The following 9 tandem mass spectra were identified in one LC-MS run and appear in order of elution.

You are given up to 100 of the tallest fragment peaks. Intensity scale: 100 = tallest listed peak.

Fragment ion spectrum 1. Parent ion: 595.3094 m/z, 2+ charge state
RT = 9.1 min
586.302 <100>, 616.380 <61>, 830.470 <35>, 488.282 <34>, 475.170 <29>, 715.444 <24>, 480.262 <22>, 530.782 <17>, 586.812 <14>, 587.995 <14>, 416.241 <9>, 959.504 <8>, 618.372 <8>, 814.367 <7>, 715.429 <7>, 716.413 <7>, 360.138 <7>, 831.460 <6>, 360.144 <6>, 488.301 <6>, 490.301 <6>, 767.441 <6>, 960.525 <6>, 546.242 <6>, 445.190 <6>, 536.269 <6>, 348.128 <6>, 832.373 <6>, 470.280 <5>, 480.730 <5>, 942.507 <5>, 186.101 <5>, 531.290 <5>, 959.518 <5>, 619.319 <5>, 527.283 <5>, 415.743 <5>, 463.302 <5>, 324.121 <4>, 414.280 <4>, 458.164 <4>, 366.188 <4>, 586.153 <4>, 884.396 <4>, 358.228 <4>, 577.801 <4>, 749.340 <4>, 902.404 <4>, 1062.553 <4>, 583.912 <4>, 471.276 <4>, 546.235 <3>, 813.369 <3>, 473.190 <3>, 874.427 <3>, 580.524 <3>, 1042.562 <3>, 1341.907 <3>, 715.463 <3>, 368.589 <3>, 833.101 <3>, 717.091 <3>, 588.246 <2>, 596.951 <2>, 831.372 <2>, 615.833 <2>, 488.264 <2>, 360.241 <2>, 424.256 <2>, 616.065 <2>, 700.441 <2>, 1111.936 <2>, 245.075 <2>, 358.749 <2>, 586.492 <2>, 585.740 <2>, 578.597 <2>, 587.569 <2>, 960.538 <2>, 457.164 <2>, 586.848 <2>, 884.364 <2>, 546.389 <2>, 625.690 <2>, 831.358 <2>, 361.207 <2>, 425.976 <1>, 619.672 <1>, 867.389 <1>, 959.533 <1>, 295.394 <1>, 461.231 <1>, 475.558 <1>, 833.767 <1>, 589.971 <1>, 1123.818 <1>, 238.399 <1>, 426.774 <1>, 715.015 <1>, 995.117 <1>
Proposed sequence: ETEDVKEAIR [0.99]
Chemical formula: C49H84N14O20
Calculated mass: 1188.5986 Da
Cleavages seen: 8 of 9
Order not fixed by the main ion series: I9-R10
Peaks accounted for:
precursor-H2O²⁺	586.302
y5	616.380
y7	830.470
y4	488.282
b4	475.170
y6	715.444
y8²⁺	480.262
y9²⁺	530.782
b3	360.138
y8 13C	960.525
int TEDV	445.190
y4-H2O	470.280
y8-NH3	942.507
y8	959.518
y7²⁺	415.743
b8-H2O	884.396
y6²⁺	358.228
b8	902.404
b7-H2O	813.369
y9-H2O	1042.562
b7	831.372
int ED	245.075
b4-H2O	457.164

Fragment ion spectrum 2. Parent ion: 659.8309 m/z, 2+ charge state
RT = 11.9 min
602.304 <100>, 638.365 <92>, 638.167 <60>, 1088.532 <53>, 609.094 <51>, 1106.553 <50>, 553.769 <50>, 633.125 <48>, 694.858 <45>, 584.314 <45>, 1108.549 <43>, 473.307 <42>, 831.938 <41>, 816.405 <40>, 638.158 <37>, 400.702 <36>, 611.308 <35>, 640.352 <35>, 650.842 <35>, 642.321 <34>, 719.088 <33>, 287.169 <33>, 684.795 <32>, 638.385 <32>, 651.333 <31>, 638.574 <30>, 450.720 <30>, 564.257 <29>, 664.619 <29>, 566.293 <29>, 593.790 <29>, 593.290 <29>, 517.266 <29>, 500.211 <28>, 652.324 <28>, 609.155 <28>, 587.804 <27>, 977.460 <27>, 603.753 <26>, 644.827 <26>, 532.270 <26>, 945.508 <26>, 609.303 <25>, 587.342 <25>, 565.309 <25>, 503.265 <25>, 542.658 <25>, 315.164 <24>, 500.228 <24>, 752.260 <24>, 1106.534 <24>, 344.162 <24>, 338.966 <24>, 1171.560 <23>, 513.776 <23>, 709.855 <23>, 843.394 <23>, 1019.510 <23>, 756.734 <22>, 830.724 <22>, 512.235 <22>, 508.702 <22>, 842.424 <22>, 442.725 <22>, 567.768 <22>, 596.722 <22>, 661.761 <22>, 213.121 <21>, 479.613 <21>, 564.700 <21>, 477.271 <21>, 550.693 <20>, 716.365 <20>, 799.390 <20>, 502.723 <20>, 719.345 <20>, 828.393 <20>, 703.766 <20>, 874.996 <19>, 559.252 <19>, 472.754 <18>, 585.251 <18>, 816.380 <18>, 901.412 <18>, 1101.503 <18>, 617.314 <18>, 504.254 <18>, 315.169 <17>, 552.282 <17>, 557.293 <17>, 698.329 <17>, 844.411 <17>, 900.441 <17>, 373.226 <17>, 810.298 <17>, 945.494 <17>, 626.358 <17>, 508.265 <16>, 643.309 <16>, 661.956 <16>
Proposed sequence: TSWKTMRQSPP [0.99]
Chemical formula: C57H91N17O17S
Calculated mass: 1317.6500 Da
Cleavages seen: 7 of 10
Order not fixed by the main ion series: S2-W3, T5-M6, R7-Q8
Peaks accounted for:
b10²⁺	602.304
b9-H2O	1088.532
b9²⁺	553.769
y5	584.314
y7	816.405
y5-H2O	566.293
b10-NH3²⁺	593.790
b10-H2O²⁺	593.290
y10²⁺	609.303
b4	503.265
b9	1106.534
b8	1019.510
y2	213.121
y7-NH3	799.390
y8²⁺	472.754
y6-NH3	698.329

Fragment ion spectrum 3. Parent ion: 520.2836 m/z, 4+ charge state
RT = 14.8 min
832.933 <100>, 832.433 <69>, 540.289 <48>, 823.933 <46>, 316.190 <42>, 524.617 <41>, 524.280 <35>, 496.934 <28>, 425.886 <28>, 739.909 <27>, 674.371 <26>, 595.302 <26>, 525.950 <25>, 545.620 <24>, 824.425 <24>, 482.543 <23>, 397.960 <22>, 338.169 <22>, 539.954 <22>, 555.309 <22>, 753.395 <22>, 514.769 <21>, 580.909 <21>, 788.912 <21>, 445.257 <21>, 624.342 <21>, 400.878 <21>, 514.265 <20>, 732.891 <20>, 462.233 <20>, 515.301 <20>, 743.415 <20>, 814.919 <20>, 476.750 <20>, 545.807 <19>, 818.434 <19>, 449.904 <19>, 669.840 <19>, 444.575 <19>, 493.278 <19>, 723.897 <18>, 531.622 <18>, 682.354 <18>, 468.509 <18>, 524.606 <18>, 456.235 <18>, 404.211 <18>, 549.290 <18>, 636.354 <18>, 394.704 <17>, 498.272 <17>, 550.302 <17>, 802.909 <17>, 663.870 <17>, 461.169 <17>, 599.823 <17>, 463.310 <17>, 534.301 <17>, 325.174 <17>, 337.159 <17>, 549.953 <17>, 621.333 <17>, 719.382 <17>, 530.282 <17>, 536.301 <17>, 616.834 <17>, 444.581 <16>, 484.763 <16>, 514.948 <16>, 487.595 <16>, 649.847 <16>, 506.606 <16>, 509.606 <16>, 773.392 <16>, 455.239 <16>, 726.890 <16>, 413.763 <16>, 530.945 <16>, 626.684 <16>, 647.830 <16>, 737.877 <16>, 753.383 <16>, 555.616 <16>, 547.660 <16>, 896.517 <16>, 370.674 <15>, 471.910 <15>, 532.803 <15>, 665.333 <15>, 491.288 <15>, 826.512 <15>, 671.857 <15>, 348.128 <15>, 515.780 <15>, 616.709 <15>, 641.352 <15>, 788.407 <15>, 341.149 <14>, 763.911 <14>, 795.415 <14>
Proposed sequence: AHQAKEAAQKAVNSATGVPTV [0.90]
Chemical formula: C88H148N28O30
Calculated mass: 2077.0916 Da
Cleavages seen: 9 of 20
Order not fixed by the main ion series: A1-Q3, A4-K5, Q9-N13, S14-A15, T16-G17, P19-V21
Peaks accounted for:
b17²⁺ 13C	832.933
b17²⁺	832.433
y3	316.190
b13²⁺	674.371
y6-H2O	555.309
b15²⁺	753.395
b13³⁺	449.904
b8²⁺	404.211
y13²⁺	636.354
b3	337.159
b5	536.301
b6	665.333
y14²⁺	671.857
precursor-H2O⁴⁺	515.780
b16-NH3²⁺	795.415

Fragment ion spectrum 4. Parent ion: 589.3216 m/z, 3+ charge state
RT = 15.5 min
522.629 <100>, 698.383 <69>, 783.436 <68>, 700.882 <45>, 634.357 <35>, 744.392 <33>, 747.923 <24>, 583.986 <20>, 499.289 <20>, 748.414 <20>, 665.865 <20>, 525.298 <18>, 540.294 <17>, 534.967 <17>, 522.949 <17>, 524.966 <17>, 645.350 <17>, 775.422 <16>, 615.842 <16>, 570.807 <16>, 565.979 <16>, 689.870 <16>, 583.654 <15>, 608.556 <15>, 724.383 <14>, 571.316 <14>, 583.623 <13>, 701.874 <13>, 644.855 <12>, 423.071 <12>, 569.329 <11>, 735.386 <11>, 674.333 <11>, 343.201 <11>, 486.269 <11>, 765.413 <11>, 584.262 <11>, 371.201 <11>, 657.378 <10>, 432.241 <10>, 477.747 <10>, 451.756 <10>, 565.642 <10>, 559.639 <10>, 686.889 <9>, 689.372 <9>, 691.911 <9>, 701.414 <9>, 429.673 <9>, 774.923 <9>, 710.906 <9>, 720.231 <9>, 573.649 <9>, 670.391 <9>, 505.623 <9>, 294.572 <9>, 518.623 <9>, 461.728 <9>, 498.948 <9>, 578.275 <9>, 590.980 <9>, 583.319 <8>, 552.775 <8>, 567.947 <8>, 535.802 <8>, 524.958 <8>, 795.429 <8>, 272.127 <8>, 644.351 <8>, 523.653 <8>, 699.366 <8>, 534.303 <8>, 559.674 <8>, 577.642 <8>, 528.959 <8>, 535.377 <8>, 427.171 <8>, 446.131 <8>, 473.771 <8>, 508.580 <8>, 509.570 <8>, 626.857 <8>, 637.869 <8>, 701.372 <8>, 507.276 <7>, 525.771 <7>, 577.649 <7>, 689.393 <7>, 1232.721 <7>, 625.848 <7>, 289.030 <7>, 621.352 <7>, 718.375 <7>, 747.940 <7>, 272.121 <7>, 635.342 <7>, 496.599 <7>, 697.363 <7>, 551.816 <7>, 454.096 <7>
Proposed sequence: AEAVQKSRTVDSKSLF [0.99]
Chemical formula: C76H128N22O26
Calculated mass: 1764.9370 Da
Cleavages seen: 9 of 15
Order not fixed by the main ion series: K6-T9, D11-K13, L15-F16
Peaks accounted for:
y14³⁺	522.629
y12²⁺	698.383
y14²⁺	783.436
b13²⁺	700.882
y11²⁺	634.357
b14²⁺	744.392
y13²⁺	747.923
precursor-NH3³⁺ 13C	583.986
y14-NH3²⁺ 13C	775.422
y15³⁺ 13C	565.979
y12-NH3²⁺	689.870
precursor-NH3³⁺	583.654
b14-H2O²⁺	735.386
b9²⁺	486.269
b9-NH3²⁺	477.747
y15³⁺	565.642
y12-H2O²⁺	689.372
y14-NH3²⁺	774.923
y13³⁺	498.948
precursor-H2O³⁺	583.319
b10²⁺	535.802
y7	795.429
b3	272.127
y11-NH3²⁺	625.848
b7-NH3	697.363

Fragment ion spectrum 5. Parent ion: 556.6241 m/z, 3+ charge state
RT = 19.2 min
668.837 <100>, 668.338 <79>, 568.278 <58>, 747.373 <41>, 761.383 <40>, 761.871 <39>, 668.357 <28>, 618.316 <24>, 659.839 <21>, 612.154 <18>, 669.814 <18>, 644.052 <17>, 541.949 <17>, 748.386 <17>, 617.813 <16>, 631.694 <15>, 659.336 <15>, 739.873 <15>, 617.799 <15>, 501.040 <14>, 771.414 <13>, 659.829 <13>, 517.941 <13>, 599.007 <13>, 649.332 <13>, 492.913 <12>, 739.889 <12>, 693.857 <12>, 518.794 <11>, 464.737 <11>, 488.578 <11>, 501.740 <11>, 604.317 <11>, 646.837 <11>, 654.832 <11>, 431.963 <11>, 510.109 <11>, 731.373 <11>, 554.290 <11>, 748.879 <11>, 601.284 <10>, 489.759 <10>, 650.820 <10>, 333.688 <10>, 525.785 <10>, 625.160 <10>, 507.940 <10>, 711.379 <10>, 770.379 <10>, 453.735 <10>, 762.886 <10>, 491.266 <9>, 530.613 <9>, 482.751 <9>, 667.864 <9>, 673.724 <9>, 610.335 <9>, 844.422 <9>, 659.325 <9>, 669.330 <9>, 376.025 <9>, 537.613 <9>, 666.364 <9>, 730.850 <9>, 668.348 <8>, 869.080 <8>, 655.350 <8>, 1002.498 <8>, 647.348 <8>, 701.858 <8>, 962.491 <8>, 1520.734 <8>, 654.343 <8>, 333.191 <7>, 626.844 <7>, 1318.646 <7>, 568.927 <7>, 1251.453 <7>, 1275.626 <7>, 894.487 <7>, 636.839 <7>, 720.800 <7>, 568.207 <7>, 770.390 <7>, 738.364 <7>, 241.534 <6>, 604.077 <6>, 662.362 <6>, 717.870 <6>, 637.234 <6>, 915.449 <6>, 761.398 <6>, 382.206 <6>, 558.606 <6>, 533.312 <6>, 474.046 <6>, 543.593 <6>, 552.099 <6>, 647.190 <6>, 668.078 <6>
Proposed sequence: (-17.03)-QRELRPNEEVTWK [0.99]
Chemical formula: C73H114N22O23
Calculated mass: 1666.8427 Da
Cleavages seen: 6 of 12
Order not fixed by the main ion series: Q1-R5, P6-E8
Peaks accounted for:
b11²⁺ 13C	668.837
b11²⁺	668.338
b9²⁺	568.278
b12²⁺	761.383
b10²⁺ 13C	618.316
b11-H2O²⁺ 13C	659.839
b10²⁺	617.813
b11-H2O²⁺	659.336
b11-NH3²⁺	659.829
b5-NH3	649.332
y8²⁺	501.740
b5²⁺	333.688
b5	666.364
y8	1002.498
y2	333.191
b11-NH3	1318.646
y12-NH3²⁺	770.390
y5	662.362
y4	533.312

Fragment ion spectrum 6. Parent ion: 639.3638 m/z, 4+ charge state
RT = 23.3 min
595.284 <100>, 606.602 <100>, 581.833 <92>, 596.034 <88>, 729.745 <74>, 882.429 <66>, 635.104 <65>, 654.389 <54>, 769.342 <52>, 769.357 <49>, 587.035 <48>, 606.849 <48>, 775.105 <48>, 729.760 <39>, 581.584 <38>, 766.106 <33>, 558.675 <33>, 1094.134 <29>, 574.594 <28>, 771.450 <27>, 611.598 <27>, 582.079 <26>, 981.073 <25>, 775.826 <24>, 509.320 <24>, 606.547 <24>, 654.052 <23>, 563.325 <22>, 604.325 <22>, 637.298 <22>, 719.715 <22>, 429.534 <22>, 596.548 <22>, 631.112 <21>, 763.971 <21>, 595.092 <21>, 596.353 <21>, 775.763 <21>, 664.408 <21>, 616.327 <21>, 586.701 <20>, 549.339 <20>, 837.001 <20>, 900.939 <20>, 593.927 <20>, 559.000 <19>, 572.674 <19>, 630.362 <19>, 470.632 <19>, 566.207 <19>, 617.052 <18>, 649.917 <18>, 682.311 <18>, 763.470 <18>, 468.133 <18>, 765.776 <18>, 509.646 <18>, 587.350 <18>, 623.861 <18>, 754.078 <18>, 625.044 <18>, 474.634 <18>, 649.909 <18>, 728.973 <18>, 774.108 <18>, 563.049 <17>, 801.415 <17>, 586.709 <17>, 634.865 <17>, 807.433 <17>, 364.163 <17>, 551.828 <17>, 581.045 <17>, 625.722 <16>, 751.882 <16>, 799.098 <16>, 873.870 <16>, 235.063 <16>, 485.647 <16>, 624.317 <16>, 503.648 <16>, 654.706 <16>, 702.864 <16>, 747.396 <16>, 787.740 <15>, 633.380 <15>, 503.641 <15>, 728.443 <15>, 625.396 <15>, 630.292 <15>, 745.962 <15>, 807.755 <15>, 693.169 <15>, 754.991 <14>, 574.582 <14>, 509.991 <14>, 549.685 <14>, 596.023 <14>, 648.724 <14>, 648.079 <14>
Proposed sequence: AYVARLSARPKIKAFLSSPEHVN [0.90]
Chemical formula: C116H188N34O31
Calculated mass: 2553.4180 Da
Cleavages seen: 7 of 22
Order not fixed by the main ion series: A1-Y2, V3-A14, P19-H21, V22-N23
Peaks accounted for:
y5	595.284
b16³⁺	596.034
y8	882.429
precursor-NH3⁴⁺	635.104
y7	769.342
b21³⁺	775.105
b14³⁺	509.320
b18³⁺	654.052
b14²⁺ 13C	763.971
b15²⁺	837.001
y6	682.311
b14²⁺	763.470
b17³⁺	625.044
y21³⁺	774.108
precursor-H2O⁴⁺	634.865
int PEH	364.163

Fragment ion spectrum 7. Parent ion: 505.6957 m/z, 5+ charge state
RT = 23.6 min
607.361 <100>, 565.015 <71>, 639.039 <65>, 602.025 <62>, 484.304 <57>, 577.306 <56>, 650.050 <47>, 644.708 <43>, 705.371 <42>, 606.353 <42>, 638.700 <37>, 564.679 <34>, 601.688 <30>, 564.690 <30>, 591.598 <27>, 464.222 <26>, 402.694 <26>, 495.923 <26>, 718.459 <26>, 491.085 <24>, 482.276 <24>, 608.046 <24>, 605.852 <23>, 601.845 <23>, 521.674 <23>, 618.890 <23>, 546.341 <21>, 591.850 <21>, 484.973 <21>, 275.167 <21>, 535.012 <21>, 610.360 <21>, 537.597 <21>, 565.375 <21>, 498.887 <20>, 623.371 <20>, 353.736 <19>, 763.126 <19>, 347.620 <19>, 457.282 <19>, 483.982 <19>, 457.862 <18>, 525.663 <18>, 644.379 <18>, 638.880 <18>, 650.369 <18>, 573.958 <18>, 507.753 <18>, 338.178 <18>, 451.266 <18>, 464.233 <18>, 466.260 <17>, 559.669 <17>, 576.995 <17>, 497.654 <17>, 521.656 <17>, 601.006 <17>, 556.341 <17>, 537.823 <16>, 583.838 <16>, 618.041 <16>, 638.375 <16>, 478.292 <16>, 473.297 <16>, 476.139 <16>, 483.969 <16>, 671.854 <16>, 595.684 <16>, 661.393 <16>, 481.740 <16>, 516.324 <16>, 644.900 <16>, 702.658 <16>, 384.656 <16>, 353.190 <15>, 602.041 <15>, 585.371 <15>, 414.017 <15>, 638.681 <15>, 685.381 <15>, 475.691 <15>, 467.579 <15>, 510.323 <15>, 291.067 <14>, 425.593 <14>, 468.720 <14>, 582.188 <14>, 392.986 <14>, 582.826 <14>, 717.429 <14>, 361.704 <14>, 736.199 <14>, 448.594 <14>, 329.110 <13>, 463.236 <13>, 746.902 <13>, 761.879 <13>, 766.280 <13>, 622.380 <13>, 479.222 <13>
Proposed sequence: SGRYLQQELPVRIAHRIKGFR [0.90]
Chemical formula: C113H186N38O28
Calculated mass: 2523.4299 Da
Cleavages seen: 7 of 20
Order not fixed by the main ion series: S1-Y4, P10-A14, H15-R21
Peaks accounted for:
y15³⁺	607.361
b5	577.306
y16³⁺	650.050
b6	705.371
y14³⁺	564.679
b4	464.222
y7²⁺	457.282
y13³⁺	521.656
y12³⁺	483.969
b8²⁺	481.740
b6²⁺	353.190

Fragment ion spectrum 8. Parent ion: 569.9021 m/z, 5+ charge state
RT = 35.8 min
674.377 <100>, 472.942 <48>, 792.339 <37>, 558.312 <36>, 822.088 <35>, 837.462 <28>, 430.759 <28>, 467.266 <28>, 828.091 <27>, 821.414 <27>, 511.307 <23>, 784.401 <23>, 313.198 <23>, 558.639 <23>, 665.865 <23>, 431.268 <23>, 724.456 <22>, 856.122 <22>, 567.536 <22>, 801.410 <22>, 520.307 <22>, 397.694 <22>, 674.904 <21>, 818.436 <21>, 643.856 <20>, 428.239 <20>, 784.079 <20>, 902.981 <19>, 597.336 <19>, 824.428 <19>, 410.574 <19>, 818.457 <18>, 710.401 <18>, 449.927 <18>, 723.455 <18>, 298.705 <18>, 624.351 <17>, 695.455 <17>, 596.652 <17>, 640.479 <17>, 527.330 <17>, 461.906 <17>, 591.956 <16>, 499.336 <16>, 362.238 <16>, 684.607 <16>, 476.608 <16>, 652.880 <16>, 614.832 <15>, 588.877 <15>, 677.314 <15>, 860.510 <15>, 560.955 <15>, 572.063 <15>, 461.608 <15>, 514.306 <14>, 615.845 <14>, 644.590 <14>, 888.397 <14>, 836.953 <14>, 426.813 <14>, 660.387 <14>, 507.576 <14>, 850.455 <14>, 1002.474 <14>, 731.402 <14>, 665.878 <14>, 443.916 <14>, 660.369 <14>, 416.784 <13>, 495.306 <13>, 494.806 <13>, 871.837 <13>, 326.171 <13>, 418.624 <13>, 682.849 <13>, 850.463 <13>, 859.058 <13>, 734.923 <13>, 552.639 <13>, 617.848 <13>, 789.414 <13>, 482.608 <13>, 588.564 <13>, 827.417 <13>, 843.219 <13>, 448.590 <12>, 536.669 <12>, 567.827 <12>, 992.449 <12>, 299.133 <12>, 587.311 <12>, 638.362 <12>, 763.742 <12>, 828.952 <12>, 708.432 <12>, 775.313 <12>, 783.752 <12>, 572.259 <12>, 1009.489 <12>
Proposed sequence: REKLPVHKSGNTPLDMNQFRMLFS [0.90]
Chemical formula: C125H201N37O35S2
Calculated mass: 2844.4527 Da
Cleavages seen: 8 of 23
Order not fixed by the main ion series: R1-L4, P5-V6, S9-T12, P13-D15, M16-R20, L22-S24
Peaks accounted for:
b12²⁺	674.377
b15³⁺	558.312
b15²⁺ 13C	837.462
b7²⁺	430.759
b12-NH3²⁺	665.865
b12³⁺	449.927
b6	723.455
a6	695.455
b4	527.330
a4	499.336
b7	860.510
b15²⁺	836.953
b8²⁺ 13C	495.306
b8²⁺	494.806
b21³⁺	827.417
b20³⁺	783.752

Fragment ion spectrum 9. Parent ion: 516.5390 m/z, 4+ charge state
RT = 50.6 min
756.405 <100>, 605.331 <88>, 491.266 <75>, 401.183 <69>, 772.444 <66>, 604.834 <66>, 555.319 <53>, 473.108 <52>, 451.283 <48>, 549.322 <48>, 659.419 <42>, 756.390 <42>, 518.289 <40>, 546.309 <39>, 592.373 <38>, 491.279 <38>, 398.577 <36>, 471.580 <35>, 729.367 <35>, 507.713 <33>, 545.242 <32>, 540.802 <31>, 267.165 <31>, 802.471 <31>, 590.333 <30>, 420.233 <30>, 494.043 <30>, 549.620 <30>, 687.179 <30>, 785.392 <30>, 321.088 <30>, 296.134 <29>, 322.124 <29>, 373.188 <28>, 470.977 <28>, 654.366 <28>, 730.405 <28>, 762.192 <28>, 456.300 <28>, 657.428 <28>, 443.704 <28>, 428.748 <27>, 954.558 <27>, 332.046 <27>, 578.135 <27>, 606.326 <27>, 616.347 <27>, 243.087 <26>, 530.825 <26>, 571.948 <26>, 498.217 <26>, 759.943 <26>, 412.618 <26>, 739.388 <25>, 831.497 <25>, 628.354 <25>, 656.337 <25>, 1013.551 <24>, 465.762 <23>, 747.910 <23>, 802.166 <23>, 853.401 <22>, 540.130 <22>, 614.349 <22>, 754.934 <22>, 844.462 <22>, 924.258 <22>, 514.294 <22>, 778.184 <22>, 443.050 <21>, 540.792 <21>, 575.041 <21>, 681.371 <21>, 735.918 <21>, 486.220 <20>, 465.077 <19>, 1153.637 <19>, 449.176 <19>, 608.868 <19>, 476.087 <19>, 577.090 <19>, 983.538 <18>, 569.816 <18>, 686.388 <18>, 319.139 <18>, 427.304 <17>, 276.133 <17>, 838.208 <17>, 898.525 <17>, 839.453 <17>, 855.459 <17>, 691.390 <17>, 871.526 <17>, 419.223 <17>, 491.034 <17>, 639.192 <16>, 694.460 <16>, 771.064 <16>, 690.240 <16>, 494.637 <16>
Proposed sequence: (-17.03)-QAAFQKVVAGVAAALAHKYH [0.90]
Chemical formula: C96H147N27O24
Calculated mass: 2062.1112 Da
Cleavages seen: 8 of 19
Order not fixed by the main ion series: Q1-F4, Q5-V7, A9-G10, A14-K18, Y19-H20
Peaks accounted for:
b7	756.405
y12²⁺ 13C	605.331
y9²⁺	491.266
b4	401.183
y12²⁺	604.834
y10²⁺	540.802
y7²⁺	420.233
a4	373.188
y13²⁺	654.366
b7-NH3	739.388
b12	1153.637
b10	983.538
y2	319.139
y7	839.453

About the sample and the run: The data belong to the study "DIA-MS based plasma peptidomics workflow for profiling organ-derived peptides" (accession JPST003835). Taxon: Mus musculus. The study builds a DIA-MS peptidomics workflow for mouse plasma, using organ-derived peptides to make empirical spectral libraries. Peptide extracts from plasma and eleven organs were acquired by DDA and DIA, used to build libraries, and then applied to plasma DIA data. Sample details: material: liver; extract: endogenous peptide extract. Protease: none. The instrument used was timsTOF HT.